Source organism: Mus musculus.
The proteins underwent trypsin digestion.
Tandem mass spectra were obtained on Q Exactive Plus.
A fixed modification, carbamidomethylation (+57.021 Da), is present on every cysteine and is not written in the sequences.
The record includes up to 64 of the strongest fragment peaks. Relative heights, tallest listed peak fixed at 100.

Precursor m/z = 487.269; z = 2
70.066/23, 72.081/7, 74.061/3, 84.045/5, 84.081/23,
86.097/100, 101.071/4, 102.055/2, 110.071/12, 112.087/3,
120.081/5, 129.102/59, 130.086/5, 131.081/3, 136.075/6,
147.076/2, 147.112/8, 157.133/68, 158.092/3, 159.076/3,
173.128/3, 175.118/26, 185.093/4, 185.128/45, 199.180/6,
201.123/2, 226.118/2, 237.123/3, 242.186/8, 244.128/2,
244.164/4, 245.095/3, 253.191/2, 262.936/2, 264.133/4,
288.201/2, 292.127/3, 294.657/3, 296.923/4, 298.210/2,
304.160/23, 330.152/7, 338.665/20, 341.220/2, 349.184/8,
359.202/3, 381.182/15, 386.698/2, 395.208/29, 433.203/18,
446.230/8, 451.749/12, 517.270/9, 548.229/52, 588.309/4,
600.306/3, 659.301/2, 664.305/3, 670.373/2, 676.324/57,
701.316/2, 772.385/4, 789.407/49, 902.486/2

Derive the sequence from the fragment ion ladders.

Precursor m/z 487.269, charge 2+, neutral mass 972.523 Da.

The y-ion series, read from the C-terminus, with a start of 19.018 (water plus a proton):
y1 175.118: +156.100 = R
y2 304.160: +129.042 = E
y3 433.203: +129.043 = E
y4 548.229: +115.026 = D
y5 676.324: +128.095 = K
y6 789.407: +113.083 = L/I
y7 902.486: +113.079 = L/I
Remaining mass between the last y ion and MH+: 71.04 = A

Reading the b ions from the N-terminus, with a proton (1.007) as the start:
b2 185.128: +184.121 = possibly A + L/I
b3 298.210: +113.082 = L/I
b? 670.373: +372.163 = a mass that would fit W + W
From the final b ion to the full peptide (MH+, water subtracted): 285.15 = possibly E + R, or V + W

The spectrum is assigned to ALLKDEER, calculated mass 972.524 Da. Telling L from I takes more than these masses.

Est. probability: 99%
Fragment assignments:
| m/z | ion |
|---|---|
| 175.118 | y1 |
| 304.160 | y2 |
| 433.203 | y3 |
| 548.229 | y4 |
| 676.324 | y5 |
| 338.665 | y5^2+ |
| 789.407 | y6 |
| 395.208 | y6^2+ |
| 902.486 | y7 |
| 451.749 | y7^2+ |
| 185.128 | b2 |
| 298.210 | b3 |
| 670.373 | b6 |
| 158.092 | y1-NH3 |
| 659.301 | y5-NH3 |
| 330.152 | y5-NH3^2+ |
| 772.385 | y6-NH3 |
| 386.698 | y6-NH3^2+ |
| 157.133 | a2 |
| 242.186 | internal LK |
| 244.128 | internal KD |
| 84.045 | Imm-E-H2O |
| 84.081 | Imm-K-NH3 |
| 86.097 | Imm-L/I |
| 102.055 | Imm-E |
| 112.087 | Imm-R-NH3 |